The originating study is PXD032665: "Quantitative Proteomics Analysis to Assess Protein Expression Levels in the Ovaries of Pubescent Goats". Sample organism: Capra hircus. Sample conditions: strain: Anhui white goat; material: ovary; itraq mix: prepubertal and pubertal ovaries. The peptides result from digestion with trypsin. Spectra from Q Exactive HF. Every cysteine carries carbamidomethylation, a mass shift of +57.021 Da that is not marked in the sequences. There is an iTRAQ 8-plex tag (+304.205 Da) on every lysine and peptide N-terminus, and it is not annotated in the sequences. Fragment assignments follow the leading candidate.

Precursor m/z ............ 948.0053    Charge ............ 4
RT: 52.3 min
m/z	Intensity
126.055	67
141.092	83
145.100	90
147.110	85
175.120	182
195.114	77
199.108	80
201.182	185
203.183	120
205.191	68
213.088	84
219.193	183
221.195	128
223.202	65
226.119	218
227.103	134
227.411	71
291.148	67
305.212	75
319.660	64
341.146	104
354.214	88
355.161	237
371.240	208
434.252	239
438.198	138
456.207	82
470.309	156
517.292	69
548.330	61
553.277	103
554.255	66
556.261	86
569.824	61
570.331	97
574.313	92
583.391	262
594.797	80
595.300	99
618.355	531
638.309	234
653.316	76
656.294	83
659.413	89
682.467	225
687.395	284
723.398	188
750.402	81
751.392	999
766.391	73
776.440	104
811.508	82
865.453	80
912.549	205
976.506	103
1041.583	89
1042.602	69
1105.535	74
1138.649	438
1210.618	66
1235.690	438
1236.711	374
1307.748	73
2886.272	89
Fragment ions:
ion	m/z
y1 +R	175.120
y3 +PV	371.240
y4 +V	470.309
y5 +I	583.391
y6 +V	682.467
y7 +E	811.508
y8 +T	912.549
y9 +E	1041.583
y10 +P	1138.649
y10++	569.824
y11 +P	1235.690
y11++	618.355
b1 +E	434.252
b3 +M(+15.99)G	638.309
b4 +L	751.392
b6 +PQ	976.506
b7 +E	1105.535
y3-NH3	354.214
b2-CH4SO	517.292
b3-CH4SO	574.313
b4-CH4SO	687.395
a4	723.398
internal PP	195.114
internal PE-CO	199.108
internal PQ	226.119
internal PE	227.103
internal PQE	355.161
internal PQET	456.207
internal DK	548.330
internal PETEV	556.261
internal PPETEV	653.316
internal LDKD	776.440
cleaved tag	305.212
Putative peptide: EM(+15.99)GLPQETEAVLDKDMAAPPETEVIVPVR (prob. 99%)
Elemental formula: C151[13C]14H274N40[15N]2O54S2 | Calculated monoisotopic mass: 3787.9837 Da | Explained intensity: 67% | Bond coverage: 15 of 28 | Residues whose order the peaks leave open: M2-G3, P5-Q6, T8-A18, P27-V28